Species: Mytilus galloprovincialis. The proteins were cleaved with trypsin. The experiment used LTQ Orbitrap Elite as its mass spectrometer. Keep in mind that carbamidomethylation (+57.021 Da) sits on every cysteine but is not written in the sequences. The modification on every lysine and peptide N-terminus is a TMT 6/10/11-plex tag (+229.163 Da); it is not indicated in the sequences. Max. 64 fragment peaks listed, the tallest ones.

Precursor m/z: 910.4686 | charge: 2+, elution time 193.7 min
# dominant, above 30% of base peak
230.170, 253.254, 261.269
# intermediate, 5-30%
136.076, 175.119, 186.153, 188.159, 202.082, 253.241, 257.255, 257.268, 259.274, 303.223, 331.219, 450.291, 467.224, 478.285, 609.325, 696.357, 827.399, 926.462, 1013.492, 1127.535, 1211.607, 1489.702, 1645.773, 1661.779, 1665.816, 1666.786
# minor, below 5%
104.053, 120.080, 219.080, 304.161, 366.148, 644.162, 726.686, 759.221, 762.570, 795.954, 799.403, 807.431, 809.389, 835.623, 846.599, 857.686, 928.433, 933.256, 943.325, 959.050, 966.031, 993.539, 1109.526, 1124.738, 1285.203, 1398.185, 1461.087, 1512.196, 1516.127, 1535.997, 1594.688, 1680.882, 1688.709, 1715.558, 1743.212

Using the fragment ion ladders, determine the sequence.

The precursor sits at m/z 910.4686 with charge 2+, so the neutral mass is 1818.923 Da.

y fragments, read from the C-terminus, starting with one water and one proton (19.018):
y1 175.119: +156.101 = R
y2 304.161: +129.042 = E
y3 467.224: +163.063 = Y
y? 807.431: +340.207 = a gap, left open
y? 993.539: +186.108 = perhaps S + V (order unknown)
y? 1211.607: +218.068 = perhaps A + M(+15.99), or M + S (order unknown)
y? 1489.702: +278.095 = perhaps D + Y, or F + M, or M + M(+15.99) (order unknown)
From the final y ion to the whole peptide (MH+): 330.23 = T with the terminal +229.16

b series, N-terminal residue first, counted from a proton (1.007):
b1 331.219: +330.212 = T with the terminal +229.16
b2 478.285: +147.066 = F
b3 609.325: +131.040 = M
b4 696.357: +87.032 = S
b5 827.399: +131.042 = M
b6 926.462: +99.063 = V
b7 1013.492: +87.030 = S
b8 1127.535: +114.043 = N

Between the cleavages of b 1127.535 and y 467.224, by the precursor mass: 226.18 = tentatively L/I + L/I

From these steps alone: TFMSMVSN{226.18}YER.

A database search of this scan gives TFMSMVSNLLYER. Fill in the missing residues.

- LL: calculated 226.168, observed 226.18
The whole peptide comes to 1818.921 Da, against 1818.923 measured.

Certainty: almost certain, 99%
Matched peaks: y1 175.119 | y2 304.161 | y3 467.224 | y6 807.431 | y8 993.539 | y10 1211.607 | y12 1489.702 | b1 331.219 | b2 478.285 | b3 609.325 | b4 696.357 | b5 827.399 | b6 926.462 | b7 1013.492 | b8 1127.535 | b5-H2O 809.389 | b8-H2O 1109.526 | a1 303.223 | a2 450.291 | a5 799.403 | int FMS 366.148 | immonium M 104.053 | immonium F 120.080 | immonium Y 136.076 | tag ion 230.170